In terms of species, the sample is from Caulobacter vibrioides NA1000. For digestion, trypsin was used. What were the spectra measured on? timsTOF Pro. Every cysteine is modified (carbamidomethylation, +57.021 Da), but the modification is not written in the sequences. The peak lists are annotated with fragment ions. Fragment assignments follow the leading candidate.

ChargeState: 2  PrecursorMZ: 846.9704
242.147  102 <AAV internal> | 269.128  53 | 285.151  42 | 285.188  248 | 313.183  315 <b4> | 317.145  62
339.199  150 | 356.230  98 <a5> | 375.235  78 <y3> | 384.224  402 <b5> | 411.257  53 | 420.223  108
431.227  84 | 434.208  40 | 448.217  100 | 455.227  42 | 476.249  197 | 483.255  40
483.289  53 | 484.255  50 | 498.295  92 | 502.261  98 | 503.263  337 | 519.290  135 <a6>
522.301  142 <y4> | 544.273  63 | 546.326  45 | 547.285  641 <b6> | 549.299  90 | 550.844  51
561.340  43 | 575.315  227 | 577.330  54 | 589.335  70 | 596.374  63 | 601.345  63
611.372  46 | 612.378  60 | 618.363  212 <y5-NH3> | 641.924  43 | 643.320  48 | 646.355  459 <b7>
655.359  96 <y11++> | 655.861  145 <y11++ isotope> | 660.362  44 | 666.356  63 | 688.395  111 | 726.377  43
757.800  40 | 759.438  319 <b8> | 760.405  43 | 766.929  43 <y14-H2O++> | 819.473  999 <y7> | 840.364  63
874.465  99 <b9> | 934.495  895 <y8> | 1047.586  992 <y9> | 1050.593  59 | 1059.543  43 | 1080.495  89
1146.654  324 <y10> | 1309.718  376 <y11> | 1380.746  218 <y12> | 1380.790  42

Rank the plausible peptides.
AAAVAYVIDPSLFTVR [99%]

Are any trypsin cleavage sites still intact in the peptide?
None were missed.